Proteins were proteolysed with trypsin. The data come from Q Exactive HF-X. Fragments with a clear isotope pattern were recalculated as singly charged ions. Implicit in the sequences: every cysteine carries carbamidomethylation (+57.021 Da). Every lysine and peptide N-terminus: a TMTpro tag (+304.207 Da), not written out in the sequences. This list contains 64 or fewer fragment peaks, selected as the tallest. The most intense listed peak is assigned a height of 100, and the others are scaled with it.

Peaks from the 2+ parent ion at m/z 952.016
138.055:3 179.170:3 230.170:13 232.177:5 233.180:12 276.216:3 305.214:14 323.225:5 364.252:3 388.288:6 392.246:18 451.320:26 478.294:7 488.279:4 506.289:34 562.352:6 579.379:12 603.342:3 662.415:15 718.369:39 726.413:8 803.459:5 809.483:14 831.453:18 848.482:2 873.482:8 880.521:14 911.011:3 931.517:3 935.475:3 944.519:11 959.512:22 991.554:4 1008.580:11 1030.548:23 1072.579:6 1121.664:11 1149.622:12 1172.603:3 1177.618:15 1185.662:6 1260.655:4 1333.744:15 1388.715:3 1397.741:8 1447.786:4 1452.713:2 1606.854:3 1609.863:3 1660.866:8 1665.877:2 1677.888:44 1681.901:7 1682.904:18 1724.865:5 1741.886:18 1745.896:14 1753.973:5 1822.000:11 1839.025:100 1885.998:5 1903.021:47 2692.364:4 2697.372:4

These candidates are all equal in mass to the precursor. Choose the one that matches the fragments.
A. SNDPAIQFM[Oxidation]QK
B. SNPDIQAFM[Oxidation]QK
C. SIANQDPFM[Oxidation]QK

Result: B, SNPDIQAFM[Oxidation]QK.

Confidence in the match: confident
Labelled peaks:
mz,ion
451.320,y1 +K
579.379,y2 +Q
726.413,y3 +M[Oxidation]
873.482,y4 +F
944.519,y5 +A
1072.579,y6 +Q
1185.662,y7 +I
1397.741,y9 +PD
392.246,b1 +S
506.289,b2 +N
603.342,b3 +P
718.369,b4 +D
831.453,b5 +I
959.512,b6 +Q
1030.548,b7 +A
1177.618,b8 +F
1452.713,b10 +M[Oxidation]Q
562.352,y2-NH3
662.415,y3-CH4SO
809.483,y4-CH4SO
880.521,y5-CH4SO
1008.580,y6-CH4SO
1121.664,y7-CH4SO
1333.744,y9-CH4SO
1447.786,y10-CH4SO
488.279,b2-H2O
1260.655,b9-CH4SO
1388.715,b10-CH4SO
364.252,a1
478.294,a2
803.459,a5
931.517,a6
1149.622,a8
1903.021,p
305.214,whole tag